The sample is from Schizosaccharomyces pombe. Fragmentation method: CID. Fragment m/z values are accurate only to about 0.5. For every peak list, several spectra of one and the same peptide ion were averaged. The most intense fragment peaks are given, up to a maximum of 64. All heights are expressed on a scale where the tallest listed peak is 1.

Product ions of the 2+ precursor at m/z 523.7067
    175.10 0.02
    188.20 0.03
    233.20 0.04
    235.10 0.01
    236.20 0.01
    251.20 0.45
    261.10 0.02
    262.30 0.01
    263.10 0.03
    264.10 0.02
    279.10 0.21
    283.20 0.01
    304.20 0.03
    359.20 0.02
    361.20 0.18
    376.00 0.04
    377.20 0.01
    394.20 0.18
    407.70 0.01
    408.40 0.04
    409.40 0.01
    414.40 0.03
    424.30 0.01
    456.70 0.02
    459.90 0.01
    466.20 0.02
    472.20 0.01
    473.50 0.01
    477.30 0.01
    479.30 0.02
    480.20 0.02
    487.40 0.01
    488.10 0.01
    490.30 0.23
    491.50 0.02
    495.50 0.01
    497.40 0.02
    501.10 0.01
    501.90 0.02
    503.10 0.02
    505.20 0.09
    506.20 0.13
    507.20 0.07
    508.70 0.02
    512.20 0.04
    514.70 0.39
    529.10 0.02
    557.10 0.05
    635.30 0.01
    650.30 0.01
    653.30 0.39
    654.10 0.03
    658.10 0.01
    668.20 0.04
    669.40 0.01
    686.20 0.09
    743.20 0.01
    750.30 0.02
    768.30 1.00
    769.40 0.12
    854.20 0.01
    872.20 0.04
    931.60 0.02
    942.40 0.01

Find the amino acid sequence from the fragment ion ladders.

With m/z 523.7067 and charge 2+, the precursor has a neutral mass of 1045.399 Da.

With water plus a proton (19.018) as the starting point, the y ladder from the C-terminus reads:
y1 175.10: +156.08 = R
y2 304.20: +129.10 = E
y3 361.20: +57.00 = G
y4 490.30: +129.10 = E
y5 653.30: +163.00 = Y
y6 768.30: +115.00 = D
Difference between MH+ and the last y ion: 278.11 = possibly D + Y, or F + M, or M + M(+15.99) (order not shown)

b ions in order from the N-terminus, measured from a proton (1.007):
b2 279.10: +278.09 = possibly D + Y, or F + M, or M + M(+15.99) (order not shown)
b3 394.20: +115.10 = D
b4 557.10: +162.90 = Y
b5 686.20: +129.10 = E
b? 872.20: +186.00 = possibly W, or A + D, or E + G, or S + V (order not shown)
Gap from the last b ion to MH+ - H2O: 156.20 = R

Partial sequence: <278.09>DYEGER.

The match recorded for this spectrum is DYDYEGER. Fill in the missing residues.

DY accounts for the 278.09 gap (calc. 278.090).
Peptide mass: 1045.399 Da (calculated).

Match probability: 99%
Matched peaks: y1 (175.10), y2 (304.20), y3 (361.20), y4 (490.30), y5 (653.30), y6 (768.30), b2 (279.10), b3 (394.20), b4 (557.10), b5 (686.20), b7 (872.20), y6-H2O (750.30), b5-H2O (668.20), a2 (251.20), a4 (529.10), prec-H2O^2+ (514.70), y6 iso1 (769.40)